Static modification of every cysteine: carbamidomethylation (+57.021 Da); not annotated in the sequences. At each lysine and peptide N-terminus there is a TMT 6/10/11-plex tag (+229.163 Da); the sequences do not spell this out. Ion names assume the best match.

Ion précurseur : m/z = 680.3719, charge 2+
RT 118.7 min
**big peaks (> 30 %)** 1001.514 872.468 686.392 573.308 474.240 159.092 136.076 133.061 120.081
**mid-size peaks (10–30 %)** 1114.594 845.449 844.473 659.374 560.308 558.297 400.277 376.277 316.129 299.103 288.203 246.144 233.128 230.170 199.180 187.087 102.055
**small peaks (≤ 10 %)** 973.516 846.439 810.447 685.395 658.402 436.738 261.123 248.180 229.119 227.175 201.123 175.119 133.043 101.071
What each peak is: y1 +N 133.061, y2 +L 246.144, b2 +ED 474.240, b3 +V 573.308, b4 +I 686.392, b5 +W 872.468, b6 +E 1001.514, b7 +L 1114.594, y2-17 229.119, a5 844.473, a6 973.516, int LL-28 199.180, int LL 227.175, int WE 316.129, E immonium 102.055, W immonium 159.092, cleaved tag 230.170
Interpretation: EDVIWELLN [0.90]; DEVIWELLN [0.05]
The peaks leave doubt about the order of one residue pair.
Mass error: +0.6 ppm; Protein match: Serotransferrin (TF, Q29443); Neutral mass: 1358.729 Da; Order not fixed by the main ion series: E1-D2

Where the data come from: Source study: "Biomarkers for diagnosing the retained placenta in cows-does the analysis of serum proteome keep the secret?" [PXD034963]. Sample: Bos taurus. Sample details: material: serum; time: 12-24 h after calving; mixed groups: retained placenta and physiologic puerperium samples plus pooled internal standard. The protease here was trypsin. Instrument: Q Exactive.